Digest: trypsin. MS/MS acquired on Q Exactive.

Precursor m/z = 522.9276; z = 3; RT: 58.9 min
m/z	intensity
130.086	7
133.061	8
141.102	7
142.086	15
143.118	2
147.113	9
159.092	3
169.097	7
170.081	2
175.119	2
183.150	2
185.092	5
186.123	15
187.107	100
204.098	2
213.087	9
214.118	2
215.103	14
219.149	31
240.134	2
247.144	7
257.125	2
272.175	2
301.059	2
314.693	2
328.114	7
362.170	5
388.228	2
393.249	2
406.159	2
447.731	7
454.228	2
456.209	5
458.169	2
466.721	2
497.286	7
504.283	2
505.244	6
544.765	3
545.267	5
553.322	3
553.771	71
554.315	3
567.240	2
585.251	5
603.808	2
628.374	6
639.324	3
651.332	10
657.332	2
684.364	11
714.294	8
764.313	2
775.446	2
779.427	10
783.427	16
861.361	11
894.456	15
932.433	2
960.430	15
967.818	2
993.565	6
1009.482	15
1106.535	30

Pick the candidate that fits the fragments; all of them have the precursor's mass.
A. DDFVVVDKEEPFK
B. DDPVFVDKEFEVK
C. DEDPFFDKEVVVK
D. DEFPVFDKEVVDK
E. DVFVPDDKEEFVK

The peptide is DVFVPDDKEEFVK (E). How many b and y ions match? 1 for A, 6 for B, 1 for C, 1 for D and 12 for E.

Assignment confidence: 99%
Matched peaks: y1-NH3 at 130.086, y1 at 147.113, internal PD-CO at 185.092, a2 at 187.107, internal PD at 213.087, b2 at 215.103, internal VF-CO at 219.149, internal VF at 247.144, internal PDD at 328.114, b3 at 362.170, y3 at 393.249, internal EEF at 406.159, y7(2+) at 447.731, internal PDDK at 456.209, y4-H2O at 504.283, y8(2+) at 505.244, y9-H2O(2+) at 544.765, y9(2+) at 553.771, internal PDDKE at 585.251, y5 at 651.332, internal PDDKEE at 714.294, y6 at 779.427, y7 at 894.456, y8 at 1009.482, y9 at 1106.535